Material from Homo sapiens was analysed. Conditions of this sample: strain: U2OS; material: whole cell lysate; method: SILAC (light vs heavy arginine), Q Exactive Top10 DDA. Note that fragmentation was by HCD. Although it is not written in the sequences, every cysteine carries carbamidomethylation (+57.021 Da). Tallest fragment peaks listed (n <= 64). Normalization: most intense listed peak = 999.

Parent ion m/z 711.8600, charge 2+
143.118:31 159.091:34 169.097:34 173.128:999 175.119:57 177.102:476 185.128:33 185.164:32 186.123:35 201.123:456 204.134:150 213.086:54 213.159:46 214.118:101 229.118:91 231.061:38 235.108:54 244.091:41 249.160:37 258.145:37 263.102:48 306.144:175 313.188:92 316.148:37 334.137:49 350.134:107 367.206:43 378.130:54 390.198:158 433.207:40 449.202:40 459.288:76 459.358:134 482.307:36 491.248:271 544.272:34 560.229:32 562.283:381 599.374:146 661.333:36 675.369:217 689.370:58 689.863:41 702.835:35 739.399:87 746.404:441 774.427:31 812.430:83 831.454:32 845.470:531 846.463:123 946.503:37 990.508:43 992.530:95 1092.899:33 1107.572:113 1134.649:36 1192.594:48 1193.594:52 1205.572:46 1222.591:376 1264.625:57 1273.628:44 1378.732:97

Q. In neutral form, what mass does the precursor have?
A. Using (m/z − 1.00728) × 2, the mass is 1421.705 Da.

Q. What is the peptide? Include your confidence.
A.
1) TVDN[+0.9840]FVALATGEKG | 99%

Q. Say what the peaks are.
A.
* 173.128 = a2+
* 185.128 = internal AL
* 186.123 = y2-H2O+
* 201.123 = b2+
* 204.134 = y2+
* 231.061 = internal DN[+0.9840]
* 235.108 = internal N[+0.9840]F-CO
* 258.145 = internal EK
* 263.102 = internal N[+0.9840]F
* 316.148 = b3+
* 378.130 = internal DN[+0.9840]F
* 390.198 = y4+
* 433.207 = internal N[+0.9840]FVA
* 491.248 = y5+
* 544.272 = y6-H2O+
* 560.229 = b5-H2O+
* 562.283 = y6+
* 661.333 = y13++
* 675.369 = y7+
* 746.404 = y8+
* 845.470 = y9+
* 992.530 = y10+
* 1107.572 = y11+
* 1205.572 = y12-NH3+
* 1222.591 = y12+